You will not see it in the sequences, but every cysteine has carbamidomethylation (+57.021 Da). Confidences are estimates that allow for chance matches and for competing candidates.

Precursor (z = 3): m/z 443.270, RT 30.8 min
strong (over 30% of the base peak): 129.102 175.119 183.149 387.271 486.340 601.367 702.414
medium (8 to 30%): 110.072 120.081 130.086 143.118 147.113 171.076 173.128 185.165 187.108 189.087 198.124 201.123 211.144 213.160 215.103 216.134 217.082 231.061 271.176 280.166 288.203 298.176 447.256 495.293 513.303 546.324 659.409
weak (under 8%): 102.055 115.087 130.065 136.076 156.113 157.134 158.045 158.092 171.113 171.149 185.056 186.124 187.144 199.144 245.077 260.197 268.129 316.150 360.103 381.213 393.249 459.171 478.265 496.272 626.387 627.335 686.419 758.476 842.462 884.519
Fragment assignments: 175.119 is y1 +R; 288.203 is y2 +L; 387.271 is y3 +V; 486.340 is y4 +V; 601.367 is y5 +D; 702.414 is y6 +T; 216.134 is b2 +SK; 513.303 is b5 +PLS; 626.387 is b6 +I; 842.462 is b8 +TD; 158.092 is y1-NH3; 271.176 is y2-NH3; 884.519 is y8-H2O; 198.124 is b2-H2O; 495.293 is b5-H2O; 496.272 is b5-NH3; 280.166 is int PLS-H2O; 298.176 is int PLS; 316.150 is int TDV; 627.335 is int PLSITD
Ranking:
1. SKPLSITDVVLR | good
Modified residues: none
Monoisotopic mass: 1326.7871 Da
Bonds covered: 8 of 11
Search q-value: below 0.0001
Protein match: Oxaloacetate decarboxylase 2, subunit alpha (VSAL_I0639, B6EGA9)
Position in protein: 2-13
Organism: Aliivibrio salmonicida
Observed mass: 1326.788 Da

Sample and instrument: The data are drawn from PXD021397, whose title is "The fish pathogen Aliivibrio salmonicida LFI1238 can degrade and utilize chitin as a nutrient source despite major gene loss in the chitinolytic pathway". Species: Aliivibrio salmonicida LFI1238. Sample conditions: strain: LFI1238; medium: minimal medium with 1% beta-chitin as sole carbon source; time: mid-exponential phase. The protease here was trypsin. Instrument: Q Exactive; fragmentation: HCD.